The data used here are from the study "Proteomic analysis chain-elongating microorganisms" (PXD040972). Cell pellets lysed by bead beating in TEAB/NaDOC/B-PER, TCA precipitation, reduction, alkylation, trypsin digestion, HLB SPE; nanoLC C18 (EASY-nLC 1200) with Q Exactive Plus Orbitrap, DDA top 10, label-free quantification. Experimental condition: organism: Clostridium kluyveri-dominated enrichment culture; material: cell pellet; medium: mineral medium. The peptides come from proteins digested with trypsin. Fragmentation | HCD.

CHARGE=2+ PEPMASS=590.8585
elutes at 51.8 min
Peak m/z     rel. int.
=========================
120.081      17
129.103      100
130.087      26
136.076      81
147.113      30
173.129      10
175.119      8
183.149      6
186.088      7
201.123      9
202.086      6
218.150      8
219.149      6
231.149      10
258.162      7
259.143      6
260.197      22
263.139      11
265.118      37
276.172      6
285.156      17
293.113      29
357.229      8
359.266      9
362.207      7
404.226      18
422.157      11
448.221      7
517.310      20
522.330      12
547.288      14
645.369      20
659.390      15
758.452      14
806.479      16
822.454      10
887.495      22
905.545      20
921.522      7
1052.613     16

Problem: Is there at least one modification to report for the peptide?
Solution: Nope.

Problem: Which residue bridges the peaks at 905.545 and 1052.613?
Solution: Here the gap is 147.068, a match for phenylalanine (F) with its residue mass of 147.068.

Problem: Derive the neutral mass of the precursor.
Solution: First m/z − 1.00728, then × 2: 1179.702 Da.

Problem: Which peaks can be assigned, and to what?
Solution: 147.113 is y1; 260.197 is y2; 359.266 is y3; 522.330 is y4; 806.479 is y7; 905.545 is y8; 1052.613 is y9; 276.172 is b2; 659.390 is b6; 822.454 is b7; 921.522 is b8; 129.103 is y1-H2O; 130.087 is y1-NH3; 258.162 is b2-H2O; 259.143 is b2-NH3; 357.229 is b3-H2O; 186.088 is int GQ; 263.139 is int VY; 285.156 is int VGQ; 362.207 is int VYV; 448.221 is int GQVY; 120.081 is imm(F); 136.076 is imm(Y)

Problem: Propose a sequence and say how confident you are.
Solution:
#1 KFVGQVYVLK [near certain, 99%]

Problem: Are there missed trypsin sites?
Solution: The number of missed sites is 1: after K1.

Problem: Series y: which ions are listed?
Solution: y1, y2, y3, y4, y7, y8 and y9.

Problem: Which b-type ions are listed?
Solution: b2, b6, b7 and b8.

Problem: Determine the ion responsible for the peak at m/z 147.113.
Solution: It is y1 at m/z 147.113: the last residue (K), charge 1+.